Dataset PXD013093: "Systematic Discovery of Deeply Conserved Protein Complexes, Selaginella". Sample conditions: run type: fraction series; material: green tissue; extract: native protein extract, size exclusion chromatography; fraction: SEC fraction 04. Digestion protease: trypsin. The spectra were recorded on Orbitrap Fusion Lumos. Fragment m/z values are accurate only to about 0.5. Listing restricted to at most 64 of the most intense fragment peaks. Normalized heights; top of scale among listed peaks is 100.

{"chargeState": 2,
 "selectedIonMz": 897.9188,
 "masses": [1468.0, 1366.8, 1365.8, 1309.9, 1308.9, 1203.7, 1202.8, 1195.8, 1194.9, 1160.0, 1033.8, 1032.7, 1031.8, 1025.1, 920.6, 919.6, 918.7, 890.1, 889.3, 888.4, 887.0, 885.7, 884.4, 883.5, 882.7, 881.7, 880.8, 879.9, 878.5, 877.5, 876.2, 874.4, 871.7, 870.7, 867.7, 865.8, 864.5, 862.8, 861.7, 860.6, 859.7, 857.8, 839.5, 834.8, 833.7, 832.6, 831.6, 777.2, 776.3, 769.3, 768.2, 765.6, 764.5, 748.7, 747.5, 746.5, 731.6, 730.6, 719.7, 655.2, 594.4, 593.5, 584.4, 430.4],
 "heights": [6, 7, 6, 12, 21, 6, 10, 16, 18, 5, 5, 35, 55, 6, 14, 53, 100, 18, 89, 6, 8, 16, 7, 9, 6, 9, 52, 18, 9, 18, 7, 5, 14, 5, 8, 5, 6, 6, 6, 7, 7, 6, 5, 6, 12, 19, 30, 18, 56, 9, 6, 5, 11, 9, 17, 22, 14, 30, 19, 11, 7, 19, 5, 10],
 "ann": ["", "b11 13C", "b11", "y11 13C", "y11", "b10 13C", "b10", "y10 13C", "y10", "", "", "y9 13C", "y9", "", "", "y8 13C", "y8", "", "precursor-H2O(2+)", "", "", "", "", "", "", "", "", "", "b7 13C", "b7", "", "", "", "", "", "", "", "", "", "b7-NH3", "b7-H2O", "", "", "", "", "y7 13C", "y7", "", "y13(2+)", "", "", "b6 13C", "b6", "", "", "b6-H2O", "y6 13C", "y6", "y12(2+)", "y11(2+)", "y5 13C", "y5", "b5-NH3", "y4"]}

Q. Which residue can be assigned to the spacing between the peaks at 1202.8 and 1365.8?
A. Gap 163.0: tyrosine (Y), residue mass 163.1.

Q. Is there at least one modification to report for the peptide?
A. None to report.

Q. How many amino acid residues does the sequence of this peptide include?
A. It has 15 residues.

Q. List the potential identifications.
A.
#1 EDLENYISTHYTGPR, probability 99%

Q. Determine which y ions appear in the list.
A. y4, y5, y6, y7, y8, y9, y10, y11, y12 and y13.

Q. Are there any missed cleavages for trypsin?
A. The peptide contains none.